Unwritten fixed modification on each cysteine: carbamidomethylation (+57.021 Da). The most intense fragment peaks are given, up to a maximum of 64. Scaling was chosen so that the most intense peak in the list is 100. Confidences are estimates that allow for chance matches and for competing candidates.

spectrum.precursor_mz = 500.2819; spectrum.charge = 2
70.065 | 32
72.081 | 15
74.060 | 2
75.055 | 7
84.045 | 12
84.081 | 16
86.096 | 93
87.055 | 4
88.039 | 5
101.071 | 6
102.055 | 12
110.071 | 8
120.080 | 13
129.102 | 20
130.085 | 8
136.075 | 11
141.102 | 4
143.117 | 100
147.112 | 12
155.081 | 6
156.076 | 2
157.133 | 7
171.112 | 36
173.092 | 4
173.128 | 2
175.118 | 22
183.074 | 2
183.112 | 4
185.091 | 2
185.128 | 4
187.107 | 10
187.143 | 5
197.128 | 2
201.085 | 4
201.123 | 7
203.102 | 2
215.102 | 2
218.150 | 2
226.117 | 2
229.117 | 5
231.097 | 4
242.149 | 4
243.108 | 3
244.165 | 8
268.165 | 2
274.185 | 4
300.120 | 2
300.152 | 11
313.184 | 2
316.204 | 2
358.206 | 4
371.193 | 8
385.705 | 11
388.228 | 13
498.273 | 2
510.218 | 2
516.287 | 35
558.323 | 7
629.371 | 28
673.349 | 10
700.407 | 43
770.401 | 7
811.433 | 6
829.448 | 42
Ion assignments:
175.118: y1
274.185: y2
388.228: y3
516.287: y4
629.371: y5
700.407: y6
829.448: y7
171.112: b2
300.152: b3
371.193: b4
498.273: y4-H2O
811.433: y7-H2O
143.117: a2
157.133: internal AI-CO
173.092: internal EA-CO
183.074: internal EA-H2O
185.128: internal AI
201.085: internal EA
242.149: internal IQ
243.108: internal QN
313.184: internal AIQ
72.081: imm(V)
84.045: imm(E-H2O)
86.096: imm(L/I)
87.055: imm(N)
101.071: imm(Q)
102.055: imm(E)
Proposed peptides: {"GIEAIQNVR": "99%"}
Monoisotopic mass: 998.5509 Da; Mass error: -1.6 ppm; Matched intensity: 68%; Bonds covered: 7 of 8; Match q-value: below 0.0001; Precursor neutral mass: 998.549 Da; Order not fixed by the main ion series: G1-I2

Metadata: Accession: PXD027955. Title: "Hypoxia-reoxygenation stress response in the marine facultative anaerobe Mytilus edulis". The analysed material came from Mytilus edulis. The sample: material: digestive gland mitochondria; extract: phosphoprotein enrichment; treatment: normoxic control. The protease used was trypsin. The peptides were measured on Q Exactive.